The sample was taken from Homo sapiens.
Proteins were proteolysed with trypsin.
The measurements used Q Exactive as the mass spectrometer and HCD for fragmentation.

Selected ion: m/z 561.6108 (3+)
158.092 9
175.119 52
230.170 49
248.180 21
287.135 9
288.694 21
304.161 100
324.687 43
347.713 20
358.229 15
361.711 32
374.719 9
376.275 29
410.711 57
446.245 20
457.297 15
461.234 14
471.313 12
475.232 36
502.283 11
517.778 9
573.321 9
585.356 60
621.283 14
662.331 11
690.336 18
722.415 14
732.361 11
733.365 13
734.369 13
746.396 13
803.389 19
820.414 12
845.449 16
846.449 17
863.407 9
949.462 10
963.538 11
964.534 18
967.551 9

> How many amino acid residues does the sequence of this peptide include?
12 residues long.

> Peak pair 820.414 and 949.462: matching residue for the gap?
The gap is 129.048, which matches glutamate (E), residue mass 129.043.

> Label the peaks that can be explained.
y2 at 304.16 | b5^2+ at 410.71 | y1 at 175.12 | tag ion at 230.17 | b3^2+ at 324.69 | b6^2+ at 475.23 | b5-NH3 at 803.39 | b10^2+ at 690.34 | y5 at 621.28 | y6 at 734.37 | b5 at 820.41 | b6 at 949.46 | y7 at 863.41 | y2-NH3 at 287.14 | y1-NH3 at 158.09

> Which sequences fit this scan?
(tmt)-RFDGDELTTDER (confidence 0.99)
Probably co-isolated: (tmt)-QVQHILASASPSGR, charge 3, m/z 560.65; its peaks: b2 at 457.30 | b3 at 585.36 | b4 at 722.42 | y8 at 732.36 | y9 at 845.45